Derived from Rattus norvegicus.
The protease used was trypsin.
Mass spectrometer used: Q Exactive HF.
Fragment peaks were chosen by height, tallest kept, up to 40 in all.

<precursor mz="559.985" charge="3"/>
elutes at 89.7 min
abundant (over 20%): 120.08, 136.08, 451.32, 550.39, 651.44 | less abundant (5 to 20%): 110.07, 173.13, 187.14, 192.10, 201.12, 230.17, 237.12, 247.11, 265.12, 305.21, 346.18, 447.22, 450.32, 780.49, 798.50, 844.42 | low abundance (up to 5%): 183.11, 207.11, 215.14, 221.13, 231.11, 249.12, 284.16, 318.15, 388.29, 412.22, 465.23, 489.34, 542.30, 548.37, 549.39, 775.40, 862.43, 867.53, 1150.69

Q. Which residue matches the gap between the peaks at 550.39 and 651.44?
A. They sit 101.05 apart, and that matches threonine (T) (residue mass 101.05).

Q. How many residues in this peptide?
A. 13 residues long.

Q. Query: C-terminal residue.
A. Lysine (K)

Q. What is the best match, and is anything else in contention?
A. YTVTLGGTSFTVK(tmtpro) - 99%

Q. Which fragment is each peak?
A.
m/z 120.08: imm. F
m/z 136.08: imm. Y
m/z 173.13: TV-CO internal
m/z 183.11: TV-H2O internal
m/z 187.14: TL-CO internal
m/z 201.12: TV internal
m/z 215.14: TL internal
m/z 221.13: FT-CO internal
m/z 231.11: FT-H2O internal
m/z 237.12: a2+
m/z 247.11: b2-H2O+
m/z 249.12: FT internal
m/z 265.12: b2+
m/z 305.21: whole tag
m/z 346.18: b3-H2O+
m/z 447.22: b4-H2O+
m/z 451.32: y1+
m/z 465.23: b4+
m/z 550.39: y2+
m/z 651.44: y3+
m/z 775.40: b8-H2O+
m/z 780.49: y4-H2O+
m/z 798.50: y4+
m/z 862.43: b9-H2O+
m/z 867.53: y5-H2O+